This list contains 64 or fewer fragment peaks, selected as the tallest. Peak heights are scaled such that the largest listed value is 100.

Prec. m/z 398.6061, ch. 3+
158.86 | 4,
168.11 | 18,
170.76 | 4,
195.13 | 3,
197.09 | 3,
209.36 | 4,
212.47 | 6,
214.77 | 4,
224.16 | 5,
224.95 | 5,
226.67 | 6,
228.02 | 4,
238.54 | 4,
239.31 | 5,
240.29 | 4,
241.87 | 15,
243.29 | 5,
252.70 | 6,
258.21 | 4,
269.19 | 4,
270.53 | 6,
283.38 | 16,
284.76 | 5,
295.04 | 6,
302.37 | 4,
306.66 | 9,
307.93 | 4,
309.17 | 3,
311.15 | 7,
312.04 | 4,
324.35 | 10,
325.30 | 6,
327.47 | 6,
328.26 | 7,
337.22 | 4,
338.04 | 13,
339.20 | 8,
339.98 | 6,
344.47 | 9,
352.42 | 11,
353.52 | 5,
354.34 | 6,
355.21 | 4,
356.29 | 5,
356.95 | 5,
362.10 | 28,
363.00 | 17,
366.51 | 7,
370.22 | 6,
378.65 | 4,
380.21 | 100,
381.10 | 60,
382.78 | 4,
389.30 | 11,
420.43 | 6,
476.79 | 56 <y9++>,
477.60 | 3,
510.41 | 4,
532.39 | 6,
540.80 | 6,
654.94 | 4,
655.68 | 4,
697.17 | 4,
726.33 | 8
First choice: LQILAPIIKGK
Certainty: fairly high
Close rivals: n/a
Modified residues: none | Theoretical neutral mass: 1192.7907 Da | Precursor error: +4.8 ppm | Share of listed intensity explained: 9% | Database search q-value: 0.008

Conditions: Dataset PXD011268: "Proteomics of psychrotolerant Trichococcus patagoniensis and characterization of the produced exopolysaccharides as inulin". Sample from Trichococcus patagoniensis. The sample: strain: DSM 18806T; material: cells; treatment: growth at 0 °C; extract: French press lysate, in-gel tryptic digest; fraction: gel slice a. Proteolytic enzyme: trypsin. Instrument: LTQ Orbitrap, CID. Low-resolution MS/MS; allow 0.5 m/z on fragment masses.